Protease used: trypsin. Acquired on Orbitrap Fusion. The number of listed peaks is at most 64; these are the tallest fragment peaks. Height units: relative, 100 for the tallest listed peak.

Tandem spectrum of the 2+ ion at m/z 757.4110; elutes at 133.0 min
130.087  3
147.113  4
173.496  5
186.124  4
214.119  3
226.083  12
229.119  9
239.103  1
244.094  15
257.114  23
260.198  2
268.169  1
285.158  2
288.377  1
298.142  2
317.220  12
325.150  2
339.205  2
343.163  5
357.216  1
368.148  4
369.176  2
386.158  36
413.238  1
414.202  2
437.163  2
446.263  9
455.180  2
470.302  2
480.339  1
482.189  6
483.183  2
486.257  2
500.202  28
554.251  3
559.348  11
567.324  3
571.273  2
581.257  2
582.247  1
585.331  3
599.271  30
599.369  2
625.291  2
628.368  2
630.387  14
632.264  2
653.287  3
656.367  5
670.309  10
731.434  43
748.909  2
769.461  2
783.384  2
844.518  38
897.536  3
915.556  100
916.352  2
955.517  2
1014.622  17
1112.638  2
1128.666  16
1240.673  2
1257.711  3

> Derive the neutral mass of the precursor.
Using (m/z − 1.00728) × 2, the mass is 1512.807 Da.

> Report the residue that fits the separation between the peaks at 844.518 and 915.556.
They sit 71.038 apart, and that matches alanine (A) (residue mass 71.037).

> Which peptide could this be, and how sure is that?
1. AAANGDVAKVEDLLK 95%

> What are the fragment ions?
y1-NH3 130.09, y1 147.11, a3 186.12, b3 214.12, internal VE 229.12, y2 260.20, internal KVE-H2O 339.21, internal GDVA 343.16, internal KVE 357.22, y4-H2O 470.30, b6-NH3 483.18, b6 500.20, b12^2 571.27, b7-NH3 582.25, y11-NH3^2 585.33, b7 599.27, b8-NH3 653.29, b8 670.31, precursor-NH3^2 748.91, y7 844.52, y8-H2O 897.54, y8 915.56, y9 1014.62, y10-NH3 1112.64

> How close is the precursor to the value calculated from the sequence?
The m/z should be 757.4147 in theory, so the error is -4.8 ppm.

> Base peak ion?
You are looking at y8 at m/z 915.556, which corresponds to the last 8 residues (AKVEDLLK), charge 1+.